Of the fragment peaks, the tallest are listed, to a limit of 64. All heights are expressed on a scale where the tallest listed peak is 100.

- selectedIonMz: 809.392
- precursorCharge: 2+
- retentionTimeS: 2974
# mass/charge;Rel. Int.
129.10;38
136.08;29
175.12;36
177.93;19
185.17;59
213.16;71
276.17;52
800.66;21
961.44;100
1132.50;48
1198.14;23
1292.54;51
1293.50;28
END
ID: VLIC[Carbamidomethyl]GNPQMVDDTR, high
PTMs: carbamidomethylation on C4
Formula: C66H112N20O23S2
Observed mass: 1616.769 Da
Fragment ions: 175.12 -> y1, 185.17 -> a2, 213.16 -> b2, 276.17 -> y2, 961.44 -> y8, 1132.50 -> y10, 1292.54 -> y11

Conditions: Proteins were cut into peptides with trypsin. Fragmentation by HCD; spectra measured on Q Exactive.